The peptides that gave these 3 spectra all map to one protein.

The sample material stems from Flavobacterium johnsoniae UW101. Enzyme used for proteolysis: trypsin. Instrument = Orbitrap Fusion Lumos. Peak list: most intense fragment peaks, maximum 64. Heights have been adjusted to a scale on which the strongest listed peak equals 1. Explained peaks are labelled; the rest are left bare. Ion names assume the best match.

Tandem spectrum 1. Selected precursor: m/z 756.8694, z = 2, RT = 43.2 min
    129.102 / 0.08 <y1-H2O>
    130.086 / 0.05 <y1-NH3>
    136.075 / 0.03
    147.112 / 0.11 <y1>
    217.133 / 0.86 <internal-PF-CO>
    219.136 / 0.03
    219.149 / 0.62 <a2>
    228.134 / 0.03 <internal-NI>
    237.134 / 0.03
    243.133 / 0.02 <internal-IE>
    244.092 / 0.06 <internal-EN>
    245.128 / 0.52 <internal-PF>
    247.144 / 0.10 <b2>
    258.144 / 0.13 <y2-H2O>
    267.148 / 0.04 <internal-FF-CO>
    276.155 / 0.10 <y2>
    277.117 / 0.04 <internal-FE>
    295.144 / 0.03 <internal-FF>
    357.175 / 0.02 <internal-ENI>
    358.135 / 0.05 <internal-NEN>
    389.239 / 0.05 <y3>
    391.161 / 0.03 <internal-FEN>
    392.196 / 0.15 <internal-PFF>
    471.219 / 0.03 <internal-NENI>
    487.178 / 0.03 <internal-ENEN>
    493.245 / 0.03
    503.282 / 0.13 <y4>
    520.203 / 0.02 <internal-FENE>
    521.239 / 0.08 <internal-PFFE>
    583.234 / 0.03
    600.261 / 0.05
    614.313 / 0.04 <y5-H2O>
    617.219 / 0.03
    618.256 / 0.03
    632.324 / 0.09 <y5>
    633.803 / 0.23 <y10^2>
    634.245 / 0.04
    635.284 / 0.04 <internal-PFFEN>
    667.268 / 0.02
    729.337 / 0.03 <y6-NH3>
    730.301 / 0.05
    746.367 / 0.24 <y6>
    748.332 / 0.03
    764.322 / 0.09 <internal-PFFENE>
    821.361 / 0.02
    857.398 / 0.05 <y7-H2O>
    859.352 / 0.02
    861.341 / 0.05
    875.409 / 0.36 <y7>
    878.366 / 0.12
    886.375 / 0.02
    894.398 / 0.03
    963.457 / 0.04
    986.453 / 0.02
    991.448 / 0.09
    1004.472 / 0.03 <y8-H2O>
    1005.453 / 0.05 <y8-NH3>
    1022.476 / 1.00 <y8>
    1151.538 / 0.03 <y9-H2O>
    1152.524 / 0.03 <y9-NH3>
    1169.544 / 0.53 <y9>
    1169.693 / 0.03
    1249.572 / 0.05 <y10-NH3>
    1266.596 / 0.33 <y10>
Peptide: FVPFFENENIEK
Est. probability: 99%

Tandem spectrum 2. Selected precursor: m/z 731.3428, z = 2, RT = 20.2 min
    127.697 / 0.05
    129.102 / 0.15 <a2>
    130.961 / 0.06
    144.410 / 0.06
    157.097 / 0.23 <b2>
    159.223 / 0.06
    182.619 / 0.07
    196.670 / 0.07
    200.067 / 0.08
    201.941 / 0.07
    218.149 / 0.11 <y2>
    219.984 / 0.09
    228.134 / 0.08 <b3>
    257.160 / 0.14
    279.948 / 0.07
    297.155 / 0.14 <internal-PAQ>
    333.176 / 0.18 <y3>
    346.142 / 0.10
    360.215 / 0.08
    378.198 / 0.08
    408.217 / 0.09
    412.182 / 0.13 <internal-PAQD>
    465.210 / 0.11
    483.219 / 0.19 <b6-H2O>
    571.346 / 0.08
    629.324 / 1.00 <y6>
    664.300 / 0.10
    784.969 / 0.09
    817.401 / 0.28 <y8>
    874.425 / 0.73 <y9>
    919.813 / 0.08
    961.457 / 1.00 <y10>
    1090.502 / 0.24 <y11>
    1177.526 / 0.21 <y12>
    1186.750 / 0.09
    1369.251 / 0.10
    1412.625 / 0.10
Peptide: VGAGSESGSTPAQDAK
Est. probability: 99%

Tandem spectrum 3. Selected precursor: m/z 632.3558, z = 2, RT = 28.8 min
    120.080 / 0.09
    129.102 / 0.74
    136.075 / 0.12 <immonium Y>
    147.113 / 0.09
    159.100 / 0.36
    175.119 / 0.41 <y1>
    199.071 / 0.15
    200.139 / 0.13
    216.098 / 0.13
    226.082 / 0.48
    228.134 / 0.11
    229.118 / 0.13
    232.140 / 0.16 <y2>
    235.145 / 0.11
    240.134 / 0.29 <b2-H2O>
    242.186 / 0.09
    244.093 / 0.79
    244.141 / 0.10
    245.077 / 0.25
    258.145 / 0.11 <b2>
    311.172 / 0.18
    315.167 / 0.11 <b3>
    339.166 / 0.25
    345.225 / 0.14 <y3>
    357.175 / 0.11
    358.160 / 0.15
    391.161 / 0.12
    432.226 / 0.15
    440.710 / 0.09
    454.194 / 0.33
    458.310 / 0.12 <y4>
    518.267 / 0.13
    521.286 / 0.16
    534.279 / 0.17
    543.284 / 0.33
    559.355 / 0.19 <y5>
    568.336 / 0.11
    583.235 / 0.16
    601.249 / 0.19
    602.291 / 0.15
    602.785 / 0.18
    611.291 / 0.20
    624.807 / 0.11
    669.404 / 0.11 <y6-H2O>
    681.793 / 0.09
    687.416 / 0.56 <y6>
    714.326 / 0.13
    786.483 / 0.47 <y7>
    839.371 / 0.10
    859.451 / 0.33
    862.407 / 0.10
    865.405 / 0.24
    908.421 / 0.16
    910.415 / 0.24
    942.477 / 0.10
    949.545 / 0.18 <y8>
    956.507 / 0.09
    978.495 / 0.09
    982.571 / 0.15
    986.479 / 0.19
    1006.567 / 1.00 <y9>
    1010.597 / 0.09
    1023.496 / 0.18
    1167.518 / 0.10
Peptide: EKGYVQTILGR
Est. probability: 99%

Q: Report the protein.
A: DNA polymerase I (polA, A5FJH6).

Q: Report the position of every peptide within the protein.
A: VGAGSESGSTPAQDAK (295-310), FVPFFENENIEK (424-435), EKGYVQTILGR (832-842).

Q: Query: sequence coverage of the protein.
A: 4% of the protein: 39 of 949 residues.